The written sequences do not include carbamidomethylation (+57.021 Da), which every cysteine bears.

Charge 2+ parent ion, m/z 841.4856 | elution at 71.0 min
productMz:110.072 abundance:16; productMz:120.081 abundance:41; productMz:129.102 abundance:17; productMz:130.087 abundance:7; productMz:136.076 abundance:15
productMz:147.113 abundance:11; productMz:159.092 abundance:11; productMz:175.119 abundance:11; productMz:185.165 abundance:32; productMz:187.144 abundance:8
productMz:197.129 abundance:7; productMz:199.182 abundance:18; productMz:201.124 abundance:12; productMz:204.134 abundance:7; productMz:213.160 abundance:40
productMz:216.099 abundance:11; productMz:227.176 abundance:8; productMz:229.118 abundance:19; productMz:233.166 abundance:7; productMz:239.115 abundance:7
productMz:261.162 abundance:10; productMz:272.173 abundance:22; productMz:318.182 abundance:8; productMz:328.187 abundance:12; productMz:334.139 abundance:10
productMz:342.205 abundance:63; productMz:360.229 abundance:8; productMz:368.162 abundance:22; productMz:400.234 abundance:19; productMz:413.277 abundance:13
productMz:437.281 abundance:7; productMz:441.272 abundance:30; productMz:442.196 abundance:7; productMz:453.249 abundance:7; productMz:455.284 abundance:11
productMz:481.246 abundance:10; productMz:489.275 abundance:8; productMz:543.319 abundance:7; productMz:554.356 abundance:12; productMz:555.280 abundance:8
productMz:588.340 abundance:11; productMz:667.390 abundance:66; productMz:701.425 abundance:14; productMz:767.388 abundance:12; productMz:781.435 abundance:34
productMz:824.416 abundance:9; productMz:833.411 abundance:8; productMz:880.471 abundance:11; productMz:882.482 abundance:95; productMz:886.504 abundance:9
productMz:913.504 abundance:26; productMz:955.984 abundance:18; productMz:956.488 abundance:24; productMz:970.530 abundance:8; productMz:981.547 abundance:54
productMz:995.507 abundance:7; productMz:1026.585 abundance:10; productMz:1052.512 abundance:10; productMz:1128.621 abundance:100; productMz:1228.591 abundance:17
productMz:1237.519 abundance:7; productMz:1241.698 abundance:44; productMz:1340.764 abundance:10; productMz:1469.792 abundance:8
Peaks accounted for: 175.119 -> y1 | 272.173 -> y2 | 400.234 -> y3 | 667.390 -> y6 | 781.435 -> y7 | 882.482 -> y8 | 981.547 -> y9 | 1128.621 -> y10 | 1241.698 -> y11 | 1340.764 -> y12 | 213.160 -> b2 | 342.205 -> b3 | 441.272 -> b4 | 554.356 -> b5 | 701.425 -> b6 | 185.165 -> a2 | 413.277 -> a4 | 201.124 -> internal VT | 216.099 -> internal TN | 229.118 -> internal VE | 233.166 -> internal LF-CO | 261.162 -> internal LF | 328.187 -> internal VEV | 360.229 -> internal VLF | 489.275 -> internal EVLF | 120.081 -> imm. F
ID: LVEVLFVTNPAVQPR
Match confidence: near certain
PTMs: none | Formula: C78H128N20O21 | Mass error: +0.2 ppm | Cleavages seen: 11 of 14 | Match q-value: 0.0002 | Taxon: Danio rerio

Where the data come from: Species: Danio rerio. The sample: material: gastrointestinal tract. Protease for the digest: trypsin. Run on Q Exactive HF, fragmented with HCD.